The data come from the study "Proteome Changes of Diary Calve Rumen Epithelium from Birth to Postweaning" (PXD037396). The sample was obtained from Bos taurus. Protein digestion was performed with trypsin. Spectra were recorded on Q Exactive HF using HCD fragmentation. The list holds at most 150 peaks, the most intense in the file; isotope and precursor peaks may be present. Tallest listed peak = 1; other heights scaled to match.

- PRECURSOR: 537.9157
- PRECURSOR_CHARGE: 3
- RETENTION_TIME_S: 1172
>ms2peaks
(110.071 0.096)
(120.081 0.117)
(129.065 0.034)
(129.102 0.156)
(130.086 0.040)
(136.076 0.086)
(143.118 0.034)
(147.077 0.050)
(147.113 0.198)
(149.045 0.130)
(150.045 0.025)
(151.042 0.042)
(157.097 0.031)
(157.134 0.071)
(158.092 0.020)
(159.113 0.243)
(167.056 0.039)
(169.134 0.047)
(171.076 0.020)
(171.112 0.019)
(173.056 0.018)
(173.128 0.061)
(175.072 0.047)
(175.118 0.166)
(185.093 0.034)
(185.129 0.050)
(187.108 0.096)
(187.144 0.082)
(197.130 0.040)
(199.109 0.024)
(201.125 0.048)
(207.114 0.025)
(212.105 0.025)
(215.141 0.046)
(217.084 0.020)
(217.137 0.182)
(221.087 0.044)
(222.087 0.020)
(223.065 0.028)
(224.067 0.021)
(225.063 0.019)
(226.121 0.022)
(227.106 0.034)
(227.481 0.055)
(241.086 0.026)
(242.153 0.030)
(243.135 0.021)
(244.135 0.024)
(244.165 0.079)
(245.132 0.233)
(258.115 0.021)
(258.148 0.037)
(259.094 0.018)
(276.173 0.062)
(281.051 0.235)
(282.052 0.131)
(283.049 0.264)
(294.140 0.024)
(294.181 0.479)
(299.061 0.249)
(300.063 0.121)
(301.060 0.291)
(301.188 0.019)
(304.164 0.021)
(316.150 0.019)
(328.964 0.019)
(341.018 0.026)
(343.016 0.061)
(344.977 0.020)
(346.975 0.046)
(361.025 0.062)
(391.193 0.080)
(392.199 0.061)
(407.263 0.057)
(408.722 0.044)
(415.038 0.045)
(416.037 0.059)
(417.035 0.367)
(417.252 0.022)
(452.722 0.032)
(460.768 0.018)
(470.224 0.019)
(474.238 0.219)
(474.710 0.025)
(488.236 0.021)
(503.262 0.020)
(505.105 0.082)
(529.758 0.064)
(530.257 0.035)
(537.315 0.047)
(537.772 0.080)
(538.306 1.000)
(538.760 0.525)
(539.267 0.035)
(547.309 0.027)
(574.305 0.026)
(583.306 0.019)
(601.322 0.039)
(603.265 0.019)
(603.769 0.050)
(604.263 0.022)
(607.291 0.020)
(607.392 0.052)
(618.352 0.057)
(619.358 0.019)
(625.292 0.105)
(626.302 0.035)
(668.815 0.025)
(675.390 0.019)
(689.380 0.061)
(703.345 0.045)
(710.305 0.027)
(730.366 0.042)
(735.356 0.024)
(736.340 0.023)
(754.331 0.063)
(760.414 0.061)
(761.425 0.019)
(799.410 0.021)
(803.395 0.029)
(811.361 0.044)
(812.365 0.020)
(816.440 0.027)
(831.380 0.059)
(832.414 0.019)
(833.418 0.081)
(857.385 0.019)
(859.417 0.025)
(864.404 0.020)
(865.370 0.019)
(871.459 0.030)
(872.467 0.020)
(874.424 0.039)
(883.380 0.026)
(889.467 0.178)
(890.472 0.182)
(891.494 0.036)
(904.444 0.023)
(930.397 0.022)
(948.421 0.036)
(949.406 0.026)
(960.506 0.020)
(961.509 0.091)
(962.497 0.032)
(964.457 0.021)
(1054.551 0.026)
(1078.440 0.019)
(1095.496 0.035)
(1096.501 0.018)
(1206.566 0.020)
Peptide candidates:
- SSTIQFHTSESMEK | probable, 90%
Modified residues: none | Precursor mass error: +0.4 ppm | Share of listed intensity explained: 9% | Backbone bonds with an ion: 6 of 13 | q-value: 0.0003 | Protein match: Desmoglein 2 (DSG2, A0AAA9RYG1) | Location: 471-484
Matched peaks: immonium H (110.071); immonium F (120.081); y1-H2O (129.102); y1-NH3 (130.086); a2 (147.077); y1 (147.113); b2 (175.072); y2-H2O (258.148); y8 2+ (474.710); y10-NH3 2+ (603.769); y11 2+ (668.815); y6 (710.305); y7 (811.361); y7 M+1 (812.365); y8-H2O (930.397); y8 (948.421)